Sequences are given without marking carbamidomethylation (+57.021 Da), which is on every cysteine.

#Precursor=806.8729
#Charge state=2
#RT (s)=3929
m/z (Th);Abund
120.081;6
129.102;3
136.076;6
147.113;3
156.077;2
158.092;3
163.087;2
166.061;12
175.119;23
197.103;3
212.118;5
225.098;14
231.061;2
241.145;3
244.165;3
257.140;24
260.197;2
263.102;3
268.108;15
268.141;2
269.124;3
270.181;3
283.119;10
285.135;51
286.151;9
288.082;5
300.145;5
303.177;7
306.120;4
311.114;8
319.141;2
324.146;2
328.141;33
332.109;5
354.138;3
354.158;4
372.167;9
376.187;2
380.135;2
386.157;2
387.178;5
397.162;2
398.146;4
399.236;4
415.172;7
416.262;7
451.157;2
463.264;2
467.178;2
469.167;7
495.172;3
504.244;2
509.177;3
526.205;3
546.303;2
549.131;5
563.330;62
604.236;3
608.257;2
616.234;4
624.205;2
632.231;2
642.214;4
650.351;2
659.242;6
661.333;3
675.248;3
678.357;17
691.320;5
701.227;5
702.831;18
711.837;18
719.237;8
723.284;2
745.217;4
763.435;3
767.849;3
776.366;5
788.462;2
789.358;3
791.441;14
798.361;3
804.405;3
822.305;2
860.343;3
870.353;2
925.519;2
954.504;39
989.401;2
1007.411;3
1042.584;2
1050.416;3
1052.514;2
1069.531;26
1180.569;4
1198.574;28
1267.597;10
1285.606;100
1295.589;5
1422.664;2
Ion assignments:
mz,ion
120.08,immonium F
136.08,immonium Y
158.09,y1-NH3
163.09,a1
175.12,y1
197.10,int(HS-CO)
225.10,int(HS)
263.10,int(DF)
286.15,y2-NH3
300.15,a2
303.18,y2
328.14,b2
332.11,int(SED)
354.14,int(HSE)
376.19,int(IDF)
387.18,a3
397.16,b3-H2O
399.24,y3-NH3
415.17,b3
416.26,y3
469.17,int(HSED)
495.17,int(SEDY)
504.24,int(DFLQ)
526.21,b4-H2O
546.30,y4-NH3
563.33,y4
659.24,b5
661.33,y5-NH3
678.36,y5
702.83,y11-H2O^2
711.84,y11^2
791.44,y6
798.36,p-NH3^2
822.31,b6
954.50,y7
1050.42,b8
1052.51,y8-NH3
1069.53,y8
1180.57,y9-H2O
1198.57,y9
1267.60,y10-H2O
1285.61,y10
1422.66,y11
Sequences that fit:
1) (carb)-FHSEDYIDFLQR - 99%
Calculated monoisotopic mass: 1611.7318 Da | Matched intensity: 65% | Bond coverage: 11 of 11 | Protein match: Histone deacetylase 3 (HDAC3, O15379) | Protein positions: 61-72 | Order not shown by the fragments: none

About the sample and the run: Sample organism: Homo sapiens. The sample: clinical group: histologically normal; time: adult; material: CD4+ T cells; extract: basic reversed-phase peptide fractionation; method: basic reversed-phase fractionation, LTQ Orbitrap Elite; fraction: 10. Peptides were generated by digestion with trypsin. Peptide fragmentation: HCD.